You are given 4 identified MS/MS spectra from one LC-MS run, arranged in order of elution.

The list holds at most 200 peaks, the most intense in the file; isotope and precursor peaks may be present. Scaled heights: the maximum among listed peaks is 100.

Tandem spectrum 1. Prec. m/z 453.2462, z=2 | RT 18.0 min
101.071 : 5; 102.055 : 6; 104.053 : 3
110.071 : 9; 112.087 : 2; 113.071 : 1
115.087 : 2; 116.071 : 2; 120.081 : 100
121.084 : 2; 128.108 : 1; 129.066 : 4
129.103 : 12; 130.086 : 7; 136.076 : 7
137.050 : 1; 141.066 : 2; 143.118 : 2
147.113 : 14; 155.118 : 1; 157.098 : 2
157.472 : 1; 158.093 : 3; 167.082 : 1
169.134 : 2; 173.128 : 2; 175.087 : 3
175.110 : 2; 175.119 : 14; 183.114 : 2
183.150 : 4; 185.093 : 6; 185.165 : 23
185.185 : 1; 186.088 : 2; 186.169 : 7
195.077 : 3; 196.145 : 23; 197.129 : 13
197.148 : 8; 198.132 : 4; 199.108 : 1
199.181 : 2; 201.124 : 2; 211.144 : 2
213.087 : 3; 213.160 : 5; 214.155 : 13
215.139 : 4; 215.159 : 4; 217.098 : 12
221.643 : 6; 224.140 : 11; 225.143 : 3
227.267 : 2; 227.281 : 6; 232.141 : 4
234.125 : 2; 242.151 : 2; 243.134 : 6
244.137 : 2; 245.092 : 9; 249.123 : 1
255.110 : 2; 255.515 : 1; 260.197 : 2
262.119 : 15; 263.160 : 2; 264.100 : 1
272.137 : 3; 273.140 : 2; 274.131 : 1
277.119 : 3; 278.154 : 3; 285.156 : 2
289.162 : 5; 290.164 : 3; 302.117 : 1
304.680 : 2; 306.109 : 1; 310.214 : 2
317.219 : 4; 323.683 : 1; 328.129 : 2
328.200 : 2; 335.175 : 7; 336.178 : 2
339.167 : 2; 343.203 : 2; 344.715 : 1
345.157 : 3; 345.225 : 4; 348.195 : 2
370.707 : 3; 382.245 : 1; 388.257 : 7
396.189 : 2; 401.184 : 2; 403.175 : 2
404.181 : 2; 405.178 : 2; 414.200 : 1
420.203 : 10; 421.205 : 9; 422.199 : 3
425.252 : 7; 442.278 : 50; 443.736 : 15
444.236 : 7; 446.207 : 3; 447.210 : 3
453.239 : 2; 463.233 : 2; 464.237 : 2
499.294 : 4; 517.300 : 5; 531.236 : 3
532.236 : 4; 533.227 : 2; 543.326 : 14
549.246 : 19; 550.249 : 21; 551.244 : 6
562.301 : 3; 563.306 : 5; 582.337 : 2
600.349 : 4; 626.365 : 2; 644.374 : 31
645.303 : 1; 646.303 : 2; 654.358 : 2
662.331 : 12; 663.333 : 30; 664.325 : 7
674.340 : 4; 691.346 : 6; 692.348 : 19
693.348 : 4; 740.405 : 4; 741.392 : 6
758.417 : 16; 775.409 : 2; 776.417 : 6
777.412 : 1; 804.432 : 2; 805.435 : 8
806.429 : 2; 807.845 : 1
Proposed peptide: FNTTPLGR
Est. probability: 99%
Not ruled out: -
Calculated mass: 904.4767 Da
Matched intensity: 35%
Bonds covered: 7 of 7
Residues whose order the peaks leave open: none
Peak labels: 112.087 imm R-NH3 | 120.081 imm F | 121.084 imm F M+1 | 158.093 y1-NH3 | 175.119 y1 | 221.643 y4²⁺ | 232.141 y2 | 234.125 a2 | 245.092 b2-NH3 | 262.119 b2 | 263.160 y5-H2O²⁺ | 328.200 y3-NH3 | 335.175 a3 | 336.178 a3 M+1 | 345.157 b3-H2O | 345.225 y3 | 370.707 y7-H2O²⁺ | 414.200 int NTTP | 425.252 y4-NH3 | 442.278 y4 | 446.207 b4-H2O | 543.326 y5 | 626.365 y6-H2O | 644.374 y6 | 740.405 y7-H2O | 741.392 y7-NH3 | 758.417 y7

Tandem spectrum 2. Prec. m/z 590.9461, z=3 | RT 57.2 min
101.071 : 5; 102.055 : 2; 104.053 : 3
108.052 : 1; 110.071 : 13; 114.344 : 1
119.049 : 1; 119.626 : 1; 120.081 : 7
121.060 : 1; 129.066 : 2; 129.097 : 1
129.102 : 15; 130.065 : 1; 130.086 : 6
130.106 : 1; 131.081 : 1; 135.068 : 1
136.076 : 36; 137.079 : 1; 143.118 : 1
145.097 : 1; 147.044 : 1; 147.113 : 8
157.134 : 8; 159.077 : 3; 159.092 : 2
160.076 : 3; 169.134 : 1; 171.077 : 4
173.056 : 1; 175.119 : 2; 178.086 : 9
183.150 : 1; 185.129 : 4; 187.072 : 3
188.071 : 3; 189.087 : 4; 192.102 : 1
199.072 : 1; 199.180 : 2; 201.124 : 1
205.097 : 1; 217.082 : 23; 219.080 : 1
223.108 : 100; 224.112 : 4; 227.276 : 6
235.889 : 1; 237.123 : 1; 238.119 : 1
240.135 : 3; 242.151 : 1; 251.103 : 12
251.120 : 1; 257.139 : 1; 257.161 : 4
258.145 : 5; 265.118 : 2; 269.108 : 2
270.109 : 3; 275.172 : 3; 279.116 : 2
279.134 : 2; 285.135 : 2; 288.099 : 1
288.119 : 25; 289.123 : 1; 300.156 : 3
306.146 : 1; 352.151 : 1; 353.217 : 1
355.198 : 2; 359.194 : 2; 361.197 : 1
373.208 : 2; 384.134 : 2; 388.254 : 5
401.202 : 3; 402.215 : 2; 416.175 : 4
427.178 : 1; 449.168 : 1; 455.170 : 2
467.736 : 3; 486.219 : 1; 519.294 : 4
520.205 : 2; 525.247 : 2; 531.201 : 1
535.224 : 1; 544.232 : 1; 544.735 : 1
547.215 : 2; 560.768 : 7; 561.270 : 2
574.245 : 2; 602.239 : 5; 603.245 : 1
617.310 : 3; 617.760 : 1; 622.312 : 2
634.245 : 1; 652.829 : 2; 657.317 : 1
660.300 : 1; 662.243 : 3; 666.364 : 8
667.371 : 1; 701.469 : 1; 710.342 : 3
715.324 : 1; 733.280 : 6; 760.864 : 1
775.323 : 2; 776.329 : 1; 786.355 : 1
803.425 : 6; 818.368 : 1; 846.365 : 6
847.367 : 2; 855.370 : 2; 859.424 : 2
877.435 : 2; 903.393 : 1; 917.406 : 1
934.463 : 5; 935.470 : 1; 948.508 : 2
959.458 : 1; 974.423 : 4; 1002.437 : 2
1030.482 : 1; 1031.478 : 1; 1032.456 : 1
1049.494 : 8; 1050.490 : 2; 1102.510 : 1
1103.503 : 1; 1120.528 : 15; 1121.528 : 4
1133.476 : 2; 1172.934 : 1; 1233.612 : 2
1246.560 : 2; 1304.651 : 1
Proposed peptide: SYTDAIADMHFMLQK
Est. probability: 99%
Not ruled out: -
Calculated mass: 1769.8117 Da
Matched intensity: 76%
Bonds covered: 13 of 14
Residues whose order the peaks leave open: S1-Y2
Peak labels: 101.071 imm Q | 104.053 imm M | 110.071 imm H | 120.081 imm F | 129.102 y1-H2O | 130.086 y1-NH3 | 130.106 y1-H2O M+1 | 136.076 imm Y | 137.079 imm Y M+1 | 147.113 y1 | 157.134 int AI-CO | 159.077 int DA-CO | 185.129 int AI | 187.072 int DA | 189.087 int TD-CO | 199.072 int TD-H2O | 217.082 int TD | 223.108 a2 | 224.112 a2 M+1 | 237.123 int YT-CO | 242.151 int LQ | 251.103 b2 | 251.120 int FM-CO | 257.139 int HF-CO | 257.161 y2-H2O | 258.145 y2-NH3 | 265.118 int YT | 269.108 int MH | 270.109 int TDA-H2O | 275.172 y2 | 279.116 int FM | 285.135 int HF | 288.119 int TDA | 289.123 int TDA M+1 | 300.156 int DAI | 352.151 b3 | 384.134 int DMH | 388.254 y3 | 401.202 int TDAI | 402.215 y6²⁺ | 416.175 int MHF | 449.168 b4-H2O | 455.170 int ADMH | 467.736 y7²⁺ | 519.294 y4 | 520.205 b5-H2O | 525.247 y8²⁺ | 531.201 int DMHF | 544.232 b10-H2O²⁺ | 544.735 b10-H2O²⁺ M+1 | 547.215 int MHFM | 560.768 y9²⁺ | 561.270 y9²⁺ M+1 | 617.310 y10²⁺ | 617.760 b11-H2O²⁺ | 652.829 y11²⁺ | 666.364 y5 | 667.371 y5 M+1 | 710.342 y12²⁺ | 760.864 y13²⁺ | 803.425 y6 | 934.463 y7 | 935.470 y7 M+1 | 1031.478 y8-H2O | 1032.456 y8-NH3 | 1049.494 y8 | 1050.490 y8 M+1 | 1102.510 y9-H2O | 1103.503 y9-NH3 | 1120.528 y9 | 1121.528 y9 M+1 | 1233.612 y10 | 1304.651 y11

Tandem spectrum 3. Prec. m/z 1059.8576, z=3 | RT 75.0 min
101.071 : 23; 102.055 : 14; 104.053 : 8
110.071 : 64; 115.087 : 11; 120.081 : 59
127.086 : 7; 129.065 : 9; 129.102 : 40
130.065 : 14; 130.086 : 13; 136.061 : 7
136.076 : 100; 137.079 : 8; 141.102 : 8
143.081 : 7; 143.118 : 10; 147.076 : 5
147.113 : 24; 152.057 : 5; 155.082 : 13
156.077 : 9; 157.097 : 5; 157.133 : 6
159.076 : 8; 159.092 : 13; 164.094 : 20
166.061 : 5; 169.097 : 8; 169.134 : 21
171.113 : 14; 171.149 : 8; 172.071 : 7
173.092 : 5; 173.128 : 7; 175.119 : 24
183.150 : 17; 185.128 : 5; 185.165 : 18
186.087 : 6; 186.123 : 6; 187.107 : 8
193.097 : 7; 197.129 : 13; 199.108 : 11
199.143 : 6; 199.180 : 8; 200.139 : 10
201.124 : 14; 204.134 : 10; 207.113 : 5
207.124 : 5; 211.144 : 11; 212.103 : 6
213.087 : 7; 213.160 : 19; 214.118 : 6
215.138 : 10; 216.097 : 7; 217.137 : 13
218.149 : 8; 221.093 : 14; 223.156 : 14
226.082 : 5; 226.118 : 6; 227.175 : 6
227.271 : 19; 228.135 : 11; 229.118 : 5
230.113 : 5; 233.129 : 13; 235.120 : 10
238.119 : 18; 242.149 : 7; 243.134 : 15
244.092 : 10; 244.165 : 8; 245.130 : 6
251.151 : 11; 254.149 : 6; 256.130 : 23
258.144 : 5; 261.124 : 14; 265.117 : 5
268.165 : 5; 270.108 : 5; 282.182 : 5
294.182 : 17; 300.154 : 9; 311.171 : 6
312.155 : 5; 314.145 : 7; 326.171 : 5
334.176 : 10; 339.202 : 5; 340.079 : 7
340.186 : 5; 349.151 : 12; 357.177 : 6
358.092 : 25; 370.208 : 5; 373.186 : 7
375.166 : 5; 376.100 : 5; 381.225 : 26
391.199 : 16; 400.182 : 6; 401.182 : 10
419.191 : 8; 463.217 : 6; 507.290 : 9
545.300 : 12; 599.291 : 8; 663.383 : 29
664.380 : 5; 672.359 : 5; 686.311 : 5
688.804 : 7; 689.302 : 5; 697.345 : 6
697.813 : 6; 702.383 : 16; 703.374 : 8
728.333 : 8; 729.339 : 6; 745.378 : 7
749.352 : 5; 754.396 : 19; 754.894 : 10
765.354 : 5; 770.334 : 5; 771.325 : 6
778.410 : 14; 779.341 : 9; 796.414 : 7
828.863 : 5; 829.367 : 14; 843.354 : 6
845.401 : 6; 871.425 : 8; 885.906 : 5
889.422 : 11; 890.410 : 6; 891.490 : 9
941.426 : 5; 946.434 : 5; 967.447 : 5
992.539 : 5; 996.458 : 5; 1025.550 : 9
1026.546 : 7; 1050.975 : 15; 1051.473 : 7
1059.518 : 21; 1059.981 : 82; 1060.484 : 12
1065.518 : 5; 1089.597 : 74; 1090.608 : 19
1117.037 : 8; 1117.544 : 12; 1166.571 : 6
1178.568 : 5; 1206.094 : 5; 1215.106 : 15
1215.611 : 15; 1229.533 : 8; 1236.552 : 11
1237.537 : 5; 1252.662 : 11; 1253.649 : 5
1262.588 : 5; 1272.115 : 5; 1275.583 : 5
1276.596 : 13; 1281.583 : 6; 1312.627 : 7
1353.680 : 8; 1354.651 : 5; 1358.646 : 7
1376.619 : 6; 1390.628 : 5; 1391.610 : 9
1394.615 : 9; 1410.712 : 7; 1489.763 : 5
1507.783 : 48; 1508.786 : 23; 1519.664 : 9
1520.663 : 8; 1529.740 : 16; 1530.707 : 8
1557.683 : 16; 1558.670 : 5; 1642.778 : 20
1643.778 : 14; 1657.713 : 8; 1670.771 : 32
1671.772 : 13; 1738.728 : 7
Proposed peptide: YGLETANPVGPDGTYLPGTYPTLDGVNVFK plus a sodium ion in place of a proton (+21.982 Da), site not determined
Est. probability: 90%
Not ruled out: -
Peak labels: 102.055 imm E | 120.081 imm F | 129.102 y1-H2O | 130.086 y1-NH3 | 136.076 imm Y | 137.079 imm Y M+1 | 147.113 y1 | 193.097 a2 | 197.129 y3²⁺ | 221.093 b2 | 238.119 int PGT-H2O | 254.149 y4²⁺ | 256.130 int PGT | 268.165 int LPG | 294.182 y2 | 300.154 int GLE | 311.171 int NPV | 334.176 b3 | 370.208 int GVNV | 419.191 int PGTY | 463.217 b4 | 507.290 y4 | 545.300 y10²⁺ | 663.383 y6 | 664.380 y6 M+1 | 749.352 b7 | 754.396 y14²⁺ | 754.894 y14²⁺ M+1 | 778.410 y7 | 829.367 b8-NH3 | 891.490 y8 | 992.539 y9 | 1089.597 y10 | 1090.608 y10 M+1 | 1117.037 y21²⁺ | 1117.544 y21²⁺ M+1 | 1166.571 y22²⁺ | 1206.094 y23-H2O²⁺ | 1215.106 y23²⁺ | 1215.611 y23²⁺ M+1 | 1236.552 b12 | 1252.662 y11 | 1272.115 y24²⁺ | 1376.619 b14-H2O | 1394.615 b14 | 1489.763 y14-H2O | 1507.783 y14 | 1508.786 y14 M+1 | 1557.683 b15 | 1642.778 a16 | 1643.778 a16 M+1 | 1670.771 b16 | 1671.772 b16 M+1

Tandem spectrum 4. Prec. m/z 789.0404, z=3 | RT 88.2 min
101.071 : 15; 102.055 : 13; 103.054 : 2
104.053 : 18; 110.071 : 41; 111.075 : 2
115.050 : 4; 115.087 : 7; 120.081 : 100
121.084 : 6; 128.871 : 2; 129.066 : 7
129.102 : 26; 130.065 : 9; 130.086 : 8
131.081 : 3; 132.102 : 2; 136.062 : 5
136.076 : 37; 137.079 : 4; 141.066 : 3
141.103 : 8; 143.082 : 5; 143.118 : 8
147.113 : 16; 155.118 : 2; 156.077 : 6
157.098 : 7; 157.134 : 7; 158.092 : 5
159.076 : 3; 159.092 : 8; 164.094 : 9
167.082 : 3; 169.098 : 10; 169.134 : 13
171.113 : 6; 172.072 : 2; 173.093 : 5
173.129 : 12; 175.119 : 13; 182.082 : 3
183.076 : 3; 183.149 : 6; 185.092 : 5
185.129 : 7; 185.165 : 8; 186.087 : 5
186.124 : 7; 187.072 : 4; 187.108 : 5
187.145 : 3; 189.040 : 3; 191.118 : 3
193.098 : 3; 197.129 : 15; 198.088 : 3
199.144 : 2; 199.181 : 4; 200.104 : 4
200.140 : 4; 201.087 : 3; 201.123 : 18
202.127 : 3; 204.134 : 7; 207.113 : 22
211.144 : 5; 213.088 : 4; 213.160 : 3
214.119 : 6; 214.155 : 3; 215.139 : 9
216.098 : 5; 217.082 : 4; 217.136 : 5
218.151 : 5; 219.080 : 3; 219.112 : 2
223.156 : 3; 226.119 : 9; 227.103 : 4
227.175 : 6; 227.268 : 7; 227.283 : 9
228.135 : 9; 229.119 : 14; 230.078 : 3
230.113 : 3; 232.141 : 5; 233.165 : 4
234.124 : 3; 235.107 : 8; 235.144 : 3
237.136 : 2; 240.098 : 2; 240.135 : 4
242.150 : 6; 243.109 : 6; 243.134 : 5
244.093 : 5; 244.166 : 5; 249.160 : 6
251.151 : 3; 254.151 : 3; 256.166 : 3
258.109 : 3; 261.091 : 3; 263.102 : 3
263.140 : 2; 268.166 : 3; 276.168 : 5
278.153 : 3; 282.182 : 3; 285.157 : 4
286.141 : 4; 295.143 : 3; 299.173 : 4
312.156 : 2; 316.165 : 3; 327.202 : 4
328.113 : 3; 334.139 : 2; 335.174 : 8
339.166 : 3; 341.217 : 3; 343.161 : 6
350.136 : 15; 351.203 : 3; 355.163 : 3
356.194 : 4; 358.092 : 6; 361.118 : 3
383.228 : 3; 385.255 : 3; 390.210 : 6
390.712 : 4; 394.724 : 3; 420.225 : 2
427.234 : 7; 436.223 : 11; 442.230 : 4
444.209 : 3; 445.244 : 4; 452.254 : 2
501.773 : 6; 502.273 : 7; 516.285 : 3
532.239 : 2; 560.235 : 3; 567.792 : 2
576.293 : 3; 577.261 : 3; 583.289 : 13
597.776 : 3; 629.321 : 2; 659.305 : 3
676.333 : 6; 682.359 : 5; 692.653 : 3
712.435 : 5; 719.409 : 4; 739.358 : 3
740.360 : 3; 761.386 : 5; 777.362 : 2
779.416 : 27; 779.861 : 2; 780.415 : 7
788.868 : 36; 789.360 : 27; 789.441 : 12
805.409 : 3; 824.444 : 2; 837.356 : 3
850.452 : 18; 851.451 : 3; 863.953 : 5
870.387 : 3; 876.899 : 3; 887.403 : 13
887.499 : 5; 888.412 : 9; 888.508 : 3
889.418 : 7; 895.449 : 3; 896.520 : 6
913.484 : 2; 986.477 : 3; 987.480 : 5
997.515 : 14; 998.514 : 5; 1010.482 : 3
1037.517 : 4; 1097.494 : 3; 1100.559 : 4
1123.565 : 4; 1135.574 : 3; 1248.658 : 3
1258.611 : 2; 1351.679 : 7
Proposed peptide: SFDLNVANMDNFFAPVFTMGK
Est. probability: 99%
Not ruled out: -
Calculated mass: 2364.0919 Da
Matched intensity: 31%
Bonds covered: 13 of 20
Residues whose order the peaks leave open: S1-F2, L4-N5, A7-F12
Peak labels: 104.053 imm M | 120.081 imm F | 121.084 imm F M+1 | 129.102 y1-H2O | 130.086 y1-NH3 | 147.113 y1 | 186.124 y2-H2O | 187.108 y2-NH3 | 204.134 y2 | 207.113 a2 | 235.107 b2 | 268.166 int APV | 285.157 int NVA | 316.165 int FAP | 327.202 int LNV | 335.174 y3 | 343.161 int DLN | 350.136 b3 | 361.118 int NMD | 390.210 y7²⁺ | 390.712 y7²⁺ M+1 | 436.223 y4 | 442.230 int DLNV | 445.244 int PVFT | 560.235 b5-NH3 | 577.261 b5 | 583.289 y5 | 659.305 b6-NH3 | 676.333 b6 | 682.359 y6 | 779.416 y7 | 780.415 y7 M+1 | 850.452 y8 | 851.451 y8 M+1 | 997.515 y9 | 998.514 y9 M+1

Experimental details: Digestion of the proteins employed trypsin. The spectra were recorded with HCD fragmentation.